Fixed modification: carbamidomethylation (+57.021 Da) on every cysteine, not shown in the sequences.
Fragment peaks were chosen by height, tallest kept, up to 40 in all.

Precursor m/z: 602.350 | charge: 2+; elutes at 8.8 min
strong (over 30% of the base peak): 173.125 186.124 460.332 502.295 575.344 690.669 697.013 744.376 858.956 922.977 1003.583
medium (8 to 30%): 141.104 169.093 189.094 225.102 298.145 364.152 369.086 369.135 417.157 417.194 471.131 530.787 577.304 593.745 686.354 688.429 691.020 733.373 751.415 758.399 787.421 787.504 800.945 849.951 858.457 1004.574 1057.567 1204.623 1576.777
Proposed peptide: SISEVLDKGKK (0.99)
Mods: none; Chemical formula: C52H94N14O18; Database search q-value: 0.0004
Peak assignments: y(4) at 460.332, y(5) at 575.344, y(6) at 688.429, y(7) at 787.504, y(9) at 1003.583, y(9)++ at 502.295, b(4) at 417.194, b(7) at 744.376, a(2) at 173.125

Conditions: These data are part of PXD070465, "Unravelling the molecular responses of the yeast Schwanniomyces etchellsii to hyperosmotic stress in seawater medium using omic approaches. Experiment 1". Conditions of this sample: organism: Schwanniomyces etchellsii; strain: CECT 11406; material: yeast cells. Enzyme used for proteolysis: trypsin. These spectra were measured on TripleTOF 6600+.